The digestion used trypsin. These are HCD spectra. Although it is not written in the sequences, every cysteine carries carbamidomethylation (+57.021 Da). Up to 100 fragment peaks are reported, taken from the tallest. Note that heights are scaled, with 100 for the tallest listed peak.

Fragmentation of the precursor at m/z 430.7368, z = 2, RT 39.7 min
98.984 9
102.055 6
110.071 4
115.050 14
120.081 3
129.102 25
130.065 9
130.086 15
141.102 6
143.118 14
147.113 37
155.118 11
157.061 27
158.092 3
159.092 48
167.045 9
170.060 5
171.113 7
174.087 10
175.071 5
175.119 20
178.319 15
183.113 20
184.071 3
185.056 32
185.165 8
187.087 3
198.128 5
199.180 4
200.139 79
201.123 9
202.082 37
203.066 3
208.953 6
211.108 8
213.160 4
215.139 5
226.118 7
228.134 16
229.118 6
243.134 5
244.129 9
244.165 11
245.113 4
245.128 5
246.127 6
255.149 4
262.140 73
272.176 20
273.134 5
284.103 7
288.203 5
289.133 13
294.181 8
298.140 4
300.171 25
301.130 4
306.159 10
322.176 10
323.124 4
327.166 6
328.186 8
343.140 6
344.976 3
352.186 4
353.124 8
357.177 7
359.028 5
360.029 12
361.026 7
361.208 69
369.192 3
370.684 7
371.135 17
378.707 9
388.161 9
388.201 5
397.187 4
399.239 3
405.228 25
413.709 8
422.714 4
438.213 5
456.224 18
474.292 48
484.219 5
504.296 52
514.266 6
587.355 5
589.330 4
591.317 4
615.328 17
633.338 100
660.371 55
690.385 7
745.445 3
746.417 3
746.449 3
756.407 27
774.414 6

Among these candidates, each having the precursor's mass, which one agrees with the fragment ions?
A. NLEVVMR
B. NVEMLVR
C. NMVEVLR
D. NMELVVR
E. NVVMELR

NLEVVMR, option A. Matched fragment ions of the b and y series: 8 for A, 2 for B, 3 for C, 2 for D and 3 for E.

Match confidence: 99%
Matched peaks:
  175.119 y1
  306.159 y2
  405.228 y3
  504.296 y4
  633.338 y5
  746.417 y6
  228.134 b2
  357.177 b3
  158.092 y1-NH3
  289.133 y2-NH3
  388.201 y3-NH3
  615.328 y5-H2O
  211.108 b2-NH3
  200.139 a2
  328.186 internal EVV
  102.055 immonium E
Probably mixed in: SNWLVDK (2+, m/z 431.23): y1 147.113, b2 202.082, y2 262.140, y3 361.208, b3 388.161, y4 474.292, y5 660.371, y6 774.414